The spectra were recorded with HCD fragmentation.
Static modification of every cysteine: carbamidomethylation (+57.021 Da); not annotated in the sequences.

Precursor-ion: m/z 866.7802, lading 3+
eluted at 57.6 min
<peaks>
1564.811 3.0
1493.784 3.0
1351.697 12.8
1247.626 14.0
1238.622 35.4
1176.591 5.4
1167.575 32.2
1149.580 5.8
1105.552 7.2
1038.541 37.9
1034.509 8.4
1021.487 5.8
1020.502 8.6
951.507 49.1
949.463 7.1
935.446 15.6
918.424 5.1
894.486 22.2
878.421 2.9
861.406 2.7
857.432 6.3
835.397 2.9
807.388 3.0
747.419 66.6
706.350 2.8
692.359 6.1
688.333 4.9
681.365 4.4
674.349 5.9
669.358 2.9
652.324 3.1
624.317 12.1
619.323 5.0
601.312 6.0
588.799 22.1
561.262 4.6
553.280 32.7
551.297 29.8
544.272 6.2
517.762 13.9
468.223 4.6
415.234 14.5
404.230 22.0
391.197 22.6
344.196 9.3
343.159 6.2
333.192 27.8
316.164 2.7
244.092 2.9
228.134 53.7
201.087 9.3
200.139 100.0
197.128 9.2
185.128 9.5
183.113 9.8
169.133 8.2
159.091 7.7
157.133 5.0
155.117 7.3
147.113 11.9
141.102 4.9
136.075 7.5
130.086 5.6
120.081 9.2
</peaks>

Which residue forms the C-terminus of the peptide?
Lysine [K].

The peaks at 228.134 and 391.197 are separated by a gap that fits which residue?
The gap comes to 163.063. The residue that fits is tyrosine (Y), residue mass 163.063.

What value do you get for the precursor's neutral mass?
2597.319 Da, found by subtracting 1.00728 from the m/z and multiplying the difference by 3.

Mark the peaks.
147.113 is y1 +K | 333.192 is y2 +W | 404.230 is y3 +A | 551.297 is y4 +F | 747.419 is y6 +PV | 894.486 is y7 +F | 951.507 is y8 +G | 1038.541 is y9 +S | 1167.575 is y10 +E | 1238.622 is y11 +A | 1351.697 is y12 +L | 1493.784 is y14 +AA | 1564.811 is y15 +A | 228.134 is b2 +NI | 391.197 is b3 +Y | 692.359 is b6 +STL | 935.446 is b8 +NE | 1034.509 is b9 +V | 1105.552 is b10 +A | 1176.591 is b11 +A | 1247.626 is b12 +A | 130.086 is y1-NH3 | 316.164 is y2-NH3 | 1149.580 is y10-H2O | 561.262 is b5-H2O | 674.349 is b6-H2O | 918.424 is b8-NH3 | 200.139 is a2 | 157.133 is AL-CO internal | 169.133 is PV-CO internal | 185.128 is AL internal | 197.128 is PV internal | 201.087 is AE internal | 244.092 is NE internal | 343.159 is NEV internal | 344.196 is FPV internal | 415.234 is PVFA internal | 601.312 is PVFAW internal | 120.081 is imm F | 136.075 is imm Y | 159.091 is imm W

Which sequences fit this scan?
NIYSTLNEVAAALAESGFPVFAWK, high

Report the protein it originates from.
Adenosylhomocysteinase 3 (AHCYL2, Q96HN2), residues 259 to 282.

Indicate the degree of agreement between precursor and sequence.
The theoretical m/z is 866.7795, which gives an error of +0.8 ppm.

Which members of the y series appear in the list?
y1, y2, y3, y4, y6, y7, y8, y9, y10, y11, y12, y14 and y15.